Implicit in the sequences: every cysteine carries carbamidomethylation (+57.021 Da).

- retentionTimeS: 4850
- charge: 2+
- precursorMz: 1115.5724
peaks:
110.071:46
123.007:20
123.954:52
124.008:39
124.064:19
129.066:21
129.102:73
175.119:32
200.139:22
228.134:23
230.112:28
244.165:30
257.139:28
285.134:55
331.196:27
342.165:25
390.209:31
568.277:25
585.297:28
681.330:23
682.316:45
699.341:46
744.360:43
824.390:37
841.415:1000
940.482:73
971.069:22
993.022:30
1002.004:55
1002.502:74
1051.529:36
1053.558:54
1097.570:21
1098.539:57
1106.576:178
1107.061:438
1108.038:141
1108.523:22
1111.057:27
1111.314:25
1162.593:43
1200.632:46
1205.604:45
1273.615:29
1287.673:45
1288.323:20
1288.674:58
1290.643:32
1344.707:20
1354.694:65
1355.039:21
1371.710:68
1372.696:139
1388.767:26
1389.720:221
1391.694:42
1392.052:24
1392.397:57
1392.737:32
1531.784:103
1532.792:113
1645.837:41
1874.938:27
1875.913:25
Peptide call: QVKNN[Deamidated]NPFSFLVPPQESQR
Chance of being right: 50%
Other candidates: QVKN[Deamidated]NNPFSFLVPPQESQR (50%)
The fragments leave the site open.
Observed mass: 2229.130 Da
Peak labels (top candidate): 175.119 y1, 390.209 y3, 744.360 y6, 841.415 y7, 940.482 y8, 1053.558 y9, 1200.632 y10, 1287.673 y11, 1531.784 y13, 1645.837 y14, 1002.004 y17 2+, 1051.529 y18 2+, 228.134 b2, 585.297 b5, 699.341 b6, 1290.643 b11, 1389.720 b12, 824.390 y7-NH3, 568.277 b5-NH3, 681.330 b6-H2O, 682.316 b6-NH3, 1273.615 b11-NH3, 1371.710 b12-H2O, 1372.696 b12-NH3, 200.139 a2, 1107.061 p-NH3 2+, 1002.502 y17 2+ M+1, 1288.674 y11 M+1, 1532.792 y13 M+1

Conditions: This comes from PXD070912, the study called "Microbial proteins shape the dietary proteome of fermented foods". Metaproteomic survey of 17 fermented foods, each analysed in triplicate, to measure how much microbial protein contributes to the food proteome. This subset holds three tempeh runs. Recorded for this sample: material: tempeh; extract: SDS lysate, S-Trap tryptic peptides. Proteolysis: trypsin. MS instrument: Orbitrap Exploris 480 | fragmentation: HCD.